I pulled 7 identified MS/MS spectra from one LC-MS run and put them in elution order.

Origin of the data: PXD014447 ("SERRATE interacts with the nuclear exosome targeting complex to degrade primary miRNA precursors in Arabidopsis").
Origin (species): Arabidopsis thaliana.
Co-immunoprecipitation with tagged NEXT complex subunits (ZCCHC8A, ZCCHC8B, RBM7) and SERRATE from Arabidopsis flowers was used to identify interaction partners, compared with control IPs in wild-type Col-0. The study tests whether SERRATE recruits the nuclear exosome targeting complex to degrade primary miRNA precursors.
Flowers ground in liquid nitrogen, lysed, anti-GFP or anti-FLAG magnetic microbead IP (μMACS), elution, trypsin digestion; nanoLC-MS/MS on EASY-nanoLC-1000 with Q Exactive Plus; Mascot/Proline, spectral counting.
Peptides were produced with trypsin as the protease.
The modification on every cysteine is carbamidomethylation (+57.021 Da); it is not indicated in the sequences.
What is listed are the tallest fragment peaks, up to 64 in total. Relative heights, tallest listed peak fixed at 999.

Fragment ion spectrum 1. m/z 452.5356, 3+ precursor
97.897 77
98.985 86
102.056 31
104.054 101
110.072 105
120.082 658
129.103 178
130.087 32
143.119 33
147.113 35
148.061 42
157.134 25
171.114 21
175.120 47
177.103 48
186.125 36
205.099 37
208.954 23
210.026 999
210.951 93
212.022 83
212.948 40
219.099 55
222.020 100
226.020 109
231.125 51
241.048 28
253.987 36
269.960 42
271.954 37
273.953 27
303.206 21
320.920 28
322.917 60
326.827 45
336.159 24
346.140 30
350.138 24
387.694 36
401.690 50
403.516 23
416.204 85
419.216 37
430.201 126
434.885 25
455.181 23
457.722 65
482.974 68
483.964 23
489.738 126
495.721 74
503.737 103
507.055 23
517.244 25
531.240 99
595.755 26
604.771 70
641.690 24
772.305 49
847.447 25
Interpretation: FGGGKHGGGGGHMAE 90%
Error: +1.0 ppm
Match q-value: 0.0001
Labelled peaks: 120.082 is imm(F), 430.201 is b5-NH3, 110.072 is imm(H), 503.737 is b12++, 104.054 is imm(M), 604.771 is b14++, 219.099 is y2, 772.305 is y9, 177.103 is a2, 148.061 is y1, 205.099 is b2, 102.056 is imm(E), 595.755 is y14-H2O++, 350.138 is y3, 403.516 is y14+++, 455.181 is y10++

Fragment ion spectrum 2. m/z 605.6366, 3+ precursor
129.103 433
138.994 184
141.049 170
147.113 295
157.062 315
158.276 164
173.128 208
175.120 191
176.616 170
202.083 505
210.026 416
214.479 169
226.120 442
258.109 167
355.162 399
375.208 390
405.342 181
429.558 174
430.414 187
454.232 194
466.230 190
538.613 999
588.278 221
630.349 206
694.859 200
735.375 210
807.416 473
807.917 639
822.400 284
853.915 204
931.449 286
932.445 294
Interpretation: SNPQEVTKPSPKDEMK 90%
Error: -0.0 ppm
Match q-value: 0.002
Labelled peaks: 538.613 is y14+++, 807.917 is y14++ isotope, 202.083 is b2, 807.416 is y14++, 129.103 is y1-H2O, 355.162 is int PQE, 147.113 is y1, 932.445 is y8 isotope, 931.449 is y8, 694.859 is y12++, 454.232 is int PQEV, 466.230 is y8++

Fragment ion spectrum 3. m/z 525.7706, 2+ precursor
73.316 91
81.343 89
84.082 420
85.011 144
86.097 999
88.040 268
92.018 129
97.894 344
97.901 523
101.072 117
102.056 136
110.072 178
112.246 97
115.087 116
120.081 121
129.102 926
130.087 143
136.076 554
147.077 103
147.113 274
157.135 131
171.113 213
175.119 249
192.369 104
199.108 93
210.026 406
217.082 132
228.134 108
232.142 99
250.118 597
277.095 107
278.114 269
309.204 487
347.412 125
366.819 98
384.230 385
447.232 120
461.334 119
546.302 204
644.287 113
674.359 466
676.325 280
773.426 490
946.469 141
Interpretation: NYVQVQSGR 99%
Error: +1.2 ppm
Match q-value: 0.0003
Labelled peaks: 250.118 is a2, 136.076 is imm(Y), 773.426 is y7, 674.359 is y6, 278.114 is b2, 175.119 is y1, 546.302 is y5, 447.232 is y4, 101.072 is imm(Q), 232.142 is y2

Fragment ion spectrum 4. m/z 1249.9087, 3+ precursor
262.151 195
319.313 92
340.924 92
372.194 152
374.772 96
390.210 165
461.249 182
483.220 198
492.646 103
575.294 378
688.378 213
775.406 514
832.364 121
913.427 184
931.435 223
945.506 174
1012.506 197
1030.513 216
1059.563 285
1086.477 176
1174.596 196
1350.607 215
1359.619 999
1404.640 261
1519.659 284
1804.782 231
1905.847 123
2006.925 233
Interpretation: VSAVTDQTEVPEAGQTQTTGDLDDDDGGGLSLNAQSR 90%
Error: +1.4 ppm
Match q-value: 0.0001
Labelled peaks: 1359.619 is y27++, 775.406 is y7, 575.294 is y5, 1059.563 is y11, 1519.659 is y15, 1404.640 is y14, 2006.925 is y20, 1804.782 is y18, 931.435 is b9, 1030.513 is b10, 1350.607 is y27-H2O++, 688.378 is y6, 483.220 is int PEAGQ, 1012.506 is b10-H2O, 1174.596 is y12, 262.151 is y2, 913.427 is b9-H2O, 461.249 is y4, 945.506 is y9, 390.210 is y3, 372.194 is y3-H2O, 1905.847 is y19

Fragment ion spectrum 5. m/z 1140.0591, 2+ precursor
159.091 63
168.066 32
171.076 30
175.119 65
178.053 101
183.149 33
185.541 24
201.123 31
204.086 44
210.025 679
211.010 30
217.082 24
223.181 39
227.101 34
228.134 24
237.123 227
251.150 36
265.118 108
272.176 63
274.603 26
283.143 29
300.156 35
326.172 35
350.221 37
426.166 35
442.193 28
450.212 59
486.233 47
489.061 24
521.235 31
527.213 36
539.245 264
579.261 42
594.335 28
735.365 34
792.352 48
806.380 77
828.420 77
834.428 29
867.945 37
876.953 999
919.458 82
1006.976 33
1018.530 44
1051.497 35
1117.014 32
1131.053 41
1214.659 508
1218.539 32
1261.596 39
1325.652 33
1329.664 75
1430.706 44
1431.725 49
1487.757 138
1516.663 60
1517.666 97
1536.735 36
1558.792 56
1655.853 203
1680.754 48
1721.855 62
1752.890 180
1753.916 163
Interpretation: TYFDPPAGTDPVVLNLESMGR 99%
Error: +4.2 ppm
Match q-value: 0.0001
Labelled peaks: 876.953 is y17++, 1214.659 is y11, 539.245 is int PPAGTD, 237.123 is a2, 1655.853 is y16, 1752.890 is y17, 1487.757 is y14, 265.118 is b2, 919.458 is y8, 806.380 is y7, 828.420 is y16++, 1329.664 is y12, 175.119 is y1, 450.212 is y4, 1558.792 is y15, 792.352 is b7, 1430.706 is y13, 1018.530 is y9, 579.261 is y5, 1131.053 is p-H2O++, 1261.596 is b12, 867.945 is y17-H2O++, 527.213 is b4, 426.166 is int YFD, 735.365 is y14-H2O++, 442.193 is int PAGTD, 217.082 is int TD, 228.134 is int LN

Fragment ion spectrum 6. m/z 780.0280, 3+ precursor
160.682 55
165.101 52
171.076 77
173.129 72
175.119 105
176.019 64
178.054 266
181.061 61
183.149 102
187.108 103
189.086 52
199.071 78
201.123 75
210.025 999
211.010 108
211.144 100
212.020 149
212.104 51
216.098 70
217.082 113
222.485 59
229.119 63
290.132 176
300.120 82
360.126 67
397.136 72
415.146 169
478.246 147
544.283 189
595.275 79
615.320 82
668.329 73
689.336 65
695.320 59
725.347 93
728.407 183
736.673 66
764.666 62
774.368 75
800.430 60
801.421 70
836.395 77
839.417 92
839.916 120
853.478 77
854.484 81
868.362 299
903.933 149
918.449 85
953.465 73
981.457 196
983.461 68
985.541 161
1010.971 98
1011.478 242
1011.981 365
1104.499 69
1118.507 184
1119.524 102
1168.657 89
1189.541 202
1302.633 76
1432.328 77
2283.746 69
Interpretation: ESTDVEDLFIAHISGMDTMAR 99%
Error: +0.2 ppm
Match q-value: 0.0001
Labelled peaks: 868.362 is y8, 1189.541 is y11, 981.457 is y9, 1118.507 is y10, 290.132 is a3, 415.146 is b4-H2O, 903.933 is y16++, 478.246 is y4, 839.916 is y15++ isotope, 217.082 is b2, 175.119 is y1, 1010.971 is y18++, 725.347 is y13++, 839.417 is y15++, 300.120 is b3-H2O, 595.275 is y11++, 199.071 is b2-H2O, 1302.633 is y12, 953.465 is y17++, 189.086 is a2

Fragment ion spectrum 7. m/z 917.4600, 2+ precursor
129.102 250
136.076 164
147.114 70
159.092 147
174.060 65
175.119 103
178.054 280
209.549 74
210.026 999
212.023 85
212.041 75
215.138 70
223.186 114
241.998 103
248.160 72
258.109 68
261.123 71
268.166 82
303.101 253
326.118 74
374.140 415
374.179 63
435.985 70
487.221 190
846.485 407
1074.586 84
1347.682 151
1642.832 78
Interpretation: (ac)-MEAIDSAIDPLRDFAK 90%
Error: +4.1 ppm
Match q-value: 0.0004
Labelled peaks: 374.140 is b3, 846.485 is y7, 303.101 is b2, 129.102 is y1-H2O, 487.221 is b4, 1347.682 is y12, 1074.586 is y9, 1642.832 is y15-H2O, 147.114 is y1, 174.060 is b1